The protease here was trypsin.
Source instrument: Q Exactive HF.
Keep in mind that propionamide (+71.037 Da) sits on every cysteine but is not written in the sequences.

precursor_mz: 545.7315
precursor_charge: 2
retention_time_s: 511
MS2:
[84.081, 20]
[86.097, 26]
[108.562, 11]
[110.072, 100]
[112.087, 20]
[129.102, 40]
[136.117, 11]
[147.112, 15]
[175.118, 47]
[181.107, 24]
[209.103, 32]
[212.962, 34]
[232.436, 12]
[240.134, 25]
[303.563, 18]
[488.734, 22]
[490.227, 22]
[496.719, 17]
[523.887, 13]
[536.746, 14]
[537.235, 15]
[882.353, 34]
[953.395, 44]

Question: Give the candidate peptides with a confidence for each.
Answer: HANYDEEGR (prob. 0.99)

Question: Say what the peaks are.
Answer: 110.072 -> H immonium, 175.118 -> y1, 953.395 -> y8, 882.353 -> y7, 209.103 -> b2, 181.107 -> a2, 490.227 -> y4, 112.087 -> R-NH3 immonium

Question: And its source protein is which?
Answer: DNA polymerase subunit gamma-1 (POLG, E1BDI3), residues 821 to 829.

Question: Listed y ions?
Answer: y1, y4, y7 and y8.

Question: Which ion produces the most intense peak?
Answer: m/z 110.072 is due to H immonium, that is, the immonium ion of histidine.

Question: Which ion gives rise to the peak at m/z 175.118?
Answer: mz=175.118; ion=y1; description=the last residue (R), charge 1+